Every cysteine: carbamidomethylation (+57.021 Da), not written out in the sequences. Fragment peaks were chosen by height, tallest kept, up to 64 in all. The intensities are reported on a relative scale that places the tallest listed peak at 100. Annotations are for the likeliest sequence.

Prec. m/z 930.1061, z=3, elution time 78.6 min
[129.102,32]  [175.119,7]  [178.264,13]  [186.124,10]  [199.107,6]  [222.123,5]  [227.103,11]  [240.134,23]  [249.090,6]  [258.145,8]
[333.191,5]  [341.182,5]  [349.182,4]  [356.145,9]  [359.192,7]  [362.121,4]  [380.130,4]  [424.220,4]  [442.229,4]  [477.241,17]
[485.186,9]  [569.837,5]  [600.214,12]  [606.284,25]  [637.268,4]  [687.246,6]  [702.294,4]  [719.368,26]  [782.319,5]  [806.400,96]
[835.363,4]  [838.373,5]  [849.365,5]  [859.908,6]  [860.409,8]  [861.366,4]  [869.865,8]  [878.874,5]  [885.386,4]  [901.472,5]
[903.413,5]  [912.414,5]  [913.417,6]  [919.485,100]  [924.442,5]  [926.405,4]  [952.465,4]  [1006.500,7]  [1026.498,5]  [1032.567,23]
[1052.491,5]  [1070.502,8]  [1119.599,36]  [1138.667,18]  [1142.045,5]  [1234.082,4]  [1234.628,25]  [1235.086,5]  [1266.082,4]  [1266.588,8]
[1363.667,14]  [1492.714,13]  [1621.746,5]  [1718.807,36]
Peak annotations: 919.485 = y8 | 806.400 = y7 | 1718.807 = y15 | 1119.599 = y10 | 719.368 = y6 | 1234.628 = y11 | 606.284 = y5 | 1032.567 = y9 | 240.134 = b2-H2O | 477.241 = y4 | 1363.667 = y12 | 1492.714 = y13 | 600.214 = internal PEEED | 227.103 = internal PE | 186.124 = internal GK | 485.186 = internal PEEE | 356.145 = internal PEE | 869.865 = b15-H2O 2+ | 258.145 = b2 | 860.409 = y15 2+ isotope | 1070.502 = b9 | 1266.588 = y22 2+ isotope | 1006.500 = b9-CH4SO | 359.192 = b3 | 175.119 = y1 | 249.090 = internal TM(ox) | 859.908 = y15 2+ | 199.107 = internal PE-CO | 687.246 = internal PEEEDS | 1142.045 = y20 2+ | 878.874 = b15 2+ | 901.472 = y8-H2O | 1052.491 = b9-H2O | 333.191 = internal FGK | 341.182 = b3-H2O | 1621.746 = y14 | 349.182 = y3 | 442.229 = b4-CH4SO | 952.465 = y17 2+ | 637.268 = b5 | 362.121 = internal TM(ox)M-H2O | 835.363 = b14 2+ | 885.386 = b7 | 1234.082 = y22-CH4SO 2+ | 1266.082 = y22 2+ | 926.405 = b16-H2O 2+ | 380.130 = internal TM(ox)M
Top hit: EKTM(ox)MTFGKPEEEDSILSLEQSSR (0.85); EKTMM(ox)TFGKPEEEDSILSLEQSSR (0.15)
Modifications: oxidation on M4
Formula: C116H190N30O45S2
Calculated monoisotopic mass: 2787.2943 Da
Error: +0.8 ppm
Cleavages seen: 19 of 23
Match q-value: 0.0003
Source protein: Condensin complex subunit 1 (YCS4, Q06156)
Residues: 816-839
Residues the ladder does not order: E1-K2, T6-F7, G8-K9

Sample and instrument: Species sampled: Saccharomyces cerevisiae. Digested with trypsin. Measurements were performed with Orbitrap Fusion Lumos as the instrument.